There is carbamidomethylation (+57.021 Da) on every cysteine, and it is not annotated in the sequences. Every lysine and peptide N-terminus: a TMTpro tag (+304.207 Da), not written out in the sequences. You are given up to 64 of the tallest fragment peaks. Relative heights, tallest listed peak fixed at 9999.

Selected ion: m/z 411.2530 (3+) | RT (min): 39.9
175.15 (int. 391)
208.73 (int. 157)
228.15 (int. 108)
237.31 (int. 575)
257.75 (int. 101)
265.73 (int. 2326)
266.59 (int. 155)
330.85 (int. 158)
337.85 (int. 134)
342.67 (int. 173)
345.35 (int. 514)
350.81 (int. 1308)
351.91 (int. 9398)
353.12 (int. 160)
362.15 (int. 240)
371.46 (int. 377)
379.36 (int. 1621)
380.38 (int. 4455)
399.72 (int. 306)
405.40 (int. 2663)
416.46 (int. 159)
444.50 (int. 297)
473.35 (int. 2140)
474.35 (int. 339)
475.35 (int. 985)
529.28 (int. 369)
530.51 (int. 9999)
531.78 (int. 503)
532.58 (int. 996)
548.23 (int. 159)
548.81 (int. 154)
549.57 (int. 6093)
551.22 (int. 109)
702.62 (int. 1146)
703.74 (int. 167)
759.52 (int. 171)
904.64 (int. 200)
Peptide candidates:
1) VGAAVGGAGLR (confident, 99%)
Modifications: only the fixed ones | Formula: C47[13C]7H95N15[15N]2O15 | Calculated monoisotopic mass: 1230.7369 Da | Precursor error: +0.2 ppm | Explained intensity: 76% | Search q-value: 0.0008 | Source protein: Synaptotagmin-5 (Syt5, Q9R0N5) | Position in protein: 345-355 | Organism: Mus musculus | Peptide ends: one end was not made by the enzyme | Order taken from the database: V1-A3, A4-V5, G7-A8, G9-L10
Fragment ions:
y1 175.15
y5^2 237.31
y6^2 265.73
y3 345.35
y8^2 350.81
b5^2 351.91
b6-H2O^2 371.46
b6^2 380.38
b7-H2O^2 399.72
precursor-H2O^3 405.40
b8^2 444.50
y5 473.35
y5 13C 474.35
y6 530.51
b3 532.58
b5 702.62
b5 13C 703.74

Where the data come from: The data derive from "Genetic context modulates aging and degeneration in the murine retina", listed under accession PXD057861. Sampled organism(s): Mus musculus. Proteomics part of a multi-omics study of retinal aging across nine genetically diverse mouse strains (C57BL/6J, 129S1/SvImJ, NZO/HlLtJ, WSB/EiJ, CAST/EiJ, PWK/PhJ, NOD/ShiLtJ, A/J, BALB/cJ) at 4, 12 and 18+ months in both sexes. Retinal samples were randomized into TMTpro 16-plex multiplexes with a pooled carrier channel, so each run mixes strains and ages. Peptides were produced with trypsin as the protease. Setup: Orbitrap Eclipse, CID. Fragment tolerance: 0.5 m/z.